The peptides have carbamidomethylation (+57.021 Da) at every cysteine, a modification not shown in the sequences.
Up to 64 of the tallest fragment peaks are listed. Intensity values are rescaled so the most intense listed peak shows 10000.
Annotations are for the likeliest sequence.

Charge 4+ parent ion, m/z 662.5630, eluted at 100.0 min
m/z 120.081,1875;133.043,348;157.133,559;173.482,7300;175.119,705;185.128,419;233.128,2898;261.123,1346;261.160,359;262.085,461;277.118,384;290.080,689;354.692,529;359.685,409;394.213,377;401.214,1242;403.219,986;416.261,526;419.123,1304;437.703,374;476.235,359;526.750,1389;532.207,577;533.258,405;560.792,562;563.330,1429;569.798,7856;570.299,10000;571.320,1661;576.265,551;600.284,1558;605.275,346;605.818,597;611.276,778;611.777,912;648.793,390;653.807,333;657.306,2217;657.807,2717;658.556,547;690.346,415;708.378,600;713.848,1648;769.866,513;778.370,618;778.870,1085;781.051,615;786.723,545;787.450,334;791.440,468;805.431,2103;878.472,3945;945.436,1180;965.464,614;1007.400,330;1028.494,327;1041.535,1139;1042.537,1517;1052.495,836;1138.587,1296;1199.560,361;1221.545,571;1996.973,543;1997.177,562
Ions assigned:
- 175.119: y1
- 401.214: y3
- 571.320: y5
- 708.378: y6
- 354.692: y6++
- 805.431: y7
- 403.219: y7++
- 965.464: y8
- 1052.495: y9
- 526.750: y9++
- 1199.560: y10
- 600.284: y10++
- 657.306: y11++
- 713.848: y12++
- 476.235: y12+++
- 778.370: y13++
- 786.723: y20+++
- 290.080: b2
- 419.123: b3
- 532.207: b4
- 437.703: b7++
- 945.436: b8
- 1221.545: b10
- 611.276: b10++
- 394.213: y7-H2O++
- 648.793: y11-NH3++
- 133.043: a1
- 262.085: a2
- 120.081: Imm-F
- 611.777: b10++ isotope
- 657.807: y11++ isotope
- 778.870: y13++ isotope
Call: CEEIKVDAFEINFSCPHGLPER
Confidence: almost certain, 99%
Modified residues: only the fixed ones | Error: +0.8 ppm | Backbone bonds with an ion: 16 of 21 | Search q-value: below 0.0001 | Measured neutral mass: 2646.223 Da | Order not fixed by the main ion series: C1-E2, K5-D7, G18-L19, P20-E21

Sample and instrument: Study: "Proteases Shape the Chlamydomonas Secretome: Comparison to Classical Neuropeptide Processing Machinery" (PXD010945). The origin of the sample is Chlamydomonas reinhardtii. Experimental condition: material: soluble secretome of mating gametes; extract: SDS-PAGE gel slice, tryptic digest. Protease used: trypsin. Spectra were recorded on Orbitrap Fusion using HCD fragmentation.